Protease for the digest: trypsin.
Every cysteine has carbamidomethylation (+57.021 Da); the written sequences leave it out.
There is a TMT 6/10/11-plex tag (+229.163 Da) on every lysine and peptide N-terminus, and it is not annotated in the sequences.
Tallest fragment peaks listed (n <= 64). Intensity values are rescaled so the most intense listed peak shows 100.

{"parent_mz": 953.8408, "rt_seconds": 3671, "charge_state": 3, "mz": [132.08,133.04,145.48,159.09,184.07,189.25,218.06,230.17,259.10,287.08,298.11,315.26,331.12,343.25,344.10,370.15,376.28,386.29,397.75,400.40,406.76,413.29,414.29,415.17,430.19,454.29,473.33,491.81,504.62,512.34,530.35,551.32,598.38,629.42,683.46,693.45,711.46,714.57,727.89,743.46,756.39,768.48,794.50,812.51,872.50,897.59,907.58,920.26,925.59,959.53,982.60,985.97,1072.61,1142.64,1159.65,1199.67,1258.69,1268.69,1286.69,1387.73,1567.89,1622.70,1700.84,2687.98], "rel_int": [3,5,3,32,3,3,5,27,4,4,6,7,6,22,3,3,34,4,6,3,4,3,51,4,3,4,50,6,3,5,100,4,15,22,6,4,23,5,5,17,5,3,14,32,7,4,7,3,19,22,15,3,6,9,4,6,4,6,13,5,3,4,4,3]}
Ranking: {"LAPSLTLGCGSWGGNSISENVGPK": "confident, 99%"}
PTMs: only the fixed ones; Precursor error: +0.1 ppm; Share of listed intensity explained: 86%; Precursor neutral mass: 2858.501 Da; Stretches of unproven order: P3-S4, G13-N15
Peak identities: {"530.35": "y(3)", "414.29": "b(2)", "473.33": "y(2)", "376.28": "y(1)", "159.09": "immonium W", "812.51": "b(6)", "230.17": "whole tag", "711.46": "b(5)", "343.25": "b(1)", "629.42": "y(4)", "959.53": "y(7)", "925.59": "b(7)", "743.46": "y(5)", "598.38": "b(4)", "982.60": "b(8)", "794.50": "b(6)-H2O", "1286.69": "b(11)", "1142.64": "b(9)", "872.50": "y(6)", "907.58": "b(7)-H2O", "315.26": "a(1)", "683.46": "a(5)", "331.12": "int SEN", "1268.69": "b(11)-H2O", "1072.61": "y(8)", "1199.67": "b(10)", "218.06": "int GC", "512.34": "y(3)-H2O", "133.04": "immonium C(cam)", "1387.73": "y(12)", "259.10": "int GNS", "1159.65": "y(9)", "897.59": "a(7)", "415.17": "int WGGN", "693.45": "b(5)-H2O", "386.29": "a(2)", "1258.69": "a(11)", "430.19": "int SENV"}